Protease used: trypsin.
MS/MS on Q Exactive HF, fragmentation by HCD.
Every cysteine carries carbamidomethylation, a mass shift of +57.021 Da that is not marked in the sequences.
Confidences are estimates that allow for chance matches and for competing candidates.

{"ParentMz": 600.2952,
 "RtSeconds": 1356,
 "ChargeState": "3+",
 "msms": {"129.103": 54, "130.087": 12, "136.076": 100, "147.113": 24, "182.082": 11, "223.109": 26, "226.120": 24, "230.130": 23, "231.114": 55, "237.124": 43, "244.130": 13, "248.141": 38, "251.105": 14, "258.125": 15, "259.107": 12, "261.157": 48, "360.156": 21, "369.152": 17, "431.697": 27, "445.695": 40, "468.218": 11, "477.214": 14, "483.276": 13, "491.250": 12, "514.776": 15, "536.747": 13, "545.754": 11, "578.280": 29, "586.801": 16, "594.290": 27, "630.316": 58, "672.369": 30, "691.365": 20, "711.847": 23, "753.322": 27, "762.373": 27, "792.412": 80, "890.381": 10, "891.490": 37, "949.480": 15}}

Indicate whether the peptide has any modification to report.
Modifications to report: none.

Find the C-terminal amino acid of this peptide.
K, lysine.

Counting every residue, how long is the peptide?
Its length is 16 residues.

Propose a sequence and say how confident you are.
QFTYSSGHVTLSTENK - 99%

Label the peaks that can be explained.
  129.103 y1-18
  130.087 y1-17
  136.076 imm(Y)
  147.113 y1
  223.109 int YS-28
  237.124 y4-18^2
  244.130 y2-17
  248.141 a2
  251.105 int YS
  258.125 b2-18
  259.107 b2-17
  261.157 y2
  360.156 b3-17
  369.152 int SSGH
  445.695 b8-18^2
  491.250 y4
  514.776 y9^2
  545.754 b10-18^2
  578.280 y5
  586.801 y11^2
  594.290 p-18^3
  630.316 y12^2
  691.365 y6
  711.847 y13^2
  753.322 b7-18
  762.373 y14^2
  792.412 y7
  890.381 b8-18

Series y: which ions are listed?
y1, y2, y4, y5, y6, y7, y9, y11, y12, y13 and y14.

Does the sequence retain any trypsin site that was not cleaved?
No, none.

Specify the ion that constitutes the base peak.
It is imm(Y) at m/z 136.076: the immonium ion of tyrosine.